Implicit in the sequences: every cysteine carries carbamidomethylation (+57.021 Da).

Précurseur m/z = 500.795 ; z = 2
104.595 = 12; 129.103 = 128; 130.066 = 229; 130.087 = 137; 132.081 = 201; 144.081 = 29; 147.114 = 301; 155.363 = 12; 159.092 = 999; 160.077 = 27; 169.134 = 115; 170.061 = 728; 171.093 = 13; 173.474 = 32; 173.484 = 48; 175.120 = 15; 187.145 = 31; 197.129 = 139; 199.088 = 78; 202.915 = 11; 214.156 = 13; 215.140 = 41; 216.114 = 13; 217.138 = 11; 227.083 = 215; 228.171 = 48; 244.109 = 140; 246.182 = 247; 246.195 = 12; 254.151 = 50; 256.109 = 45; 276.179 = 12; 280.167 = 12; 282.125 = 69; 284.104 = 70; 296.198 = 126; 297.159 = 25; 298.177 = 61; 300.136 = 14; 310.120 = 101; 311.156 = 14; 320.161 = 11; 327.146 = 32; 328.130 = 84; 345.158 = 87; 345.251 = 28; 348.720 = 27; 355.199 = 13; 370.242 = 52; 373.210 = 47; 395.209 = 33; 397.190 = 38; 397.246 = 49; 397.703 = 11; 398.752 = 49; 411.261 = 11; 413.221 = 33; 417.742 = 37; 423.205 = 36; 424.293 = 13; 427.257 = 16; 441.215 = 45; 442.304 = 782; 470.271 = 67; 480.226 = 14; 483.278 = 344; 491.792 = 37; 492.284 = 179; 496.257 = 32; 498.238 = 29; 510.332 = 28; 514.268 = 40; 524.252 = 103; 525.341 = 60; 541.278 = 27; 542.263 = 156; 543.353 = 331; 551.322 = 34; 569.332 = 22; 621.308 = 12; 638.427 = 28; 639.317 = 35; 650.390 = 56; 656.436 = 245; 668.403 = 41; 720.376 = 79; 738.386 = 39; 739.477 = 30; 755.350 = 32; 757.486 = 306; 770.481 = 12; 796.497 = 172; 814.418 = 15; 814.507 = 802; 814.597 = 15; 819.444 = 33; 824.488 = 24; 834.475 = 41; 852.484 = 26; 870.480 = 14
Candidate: WGTLTPVVK [99%]
Modifications: none
Intensity explained: 61%
Cleavages seen: 8 of 8
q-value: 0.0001
Protein match: Heterodisulfide reductase, iron-sulfur-binding subunit, putative (DVU_0849, Q72DT0)
Residues: 31-39
Protein's organism: Nitratidesulfovibrio vulgaris
Fragment annotation: 129.103 y1-H2O, 130.087 y1-NH3, 147.114 y1, 159.092 imm W, 169.134 internal PV-CO, 187.145 internal TL-CO, 197.129 internal PV, 215.140 internal TL, 216.114 a2, 228.171 y2-H2O, 244.109 b2, 246.182 y2, 280.167 internal TPV-H2O, 296.198 internal PVV, 298.177 internal TPV, 327.146 b3-H2O, 345.158 b3, 345.251 y3, 370.242 y7-H2O++, 373.210 internal GTLT, 397.246 internal TPVV, 398.752 y8-H2O++, 411.261 internal LTPV, 424.293 y4-H2O, 442.304 y4, 491.792 precursor-H2O++, 492.284 precursor-NH3++, 525.341 y5-H2O, 541.278 b5-H2O, 543.353 y5, 638.427 y6-H2O, 656.436 y6, 739.477 y7-H2O, 757.486 y7, 796.497 y8-H2O, 814.507 y8

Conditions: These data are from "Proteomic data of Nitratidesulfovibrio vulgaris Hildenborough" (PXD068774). Sample source (organism): Nitratidesulfovibrio vulgaris str. Hildenborough. The protease used was trypsin. Fragmentation by HCD; spectra measured on Orbitrap Fusion.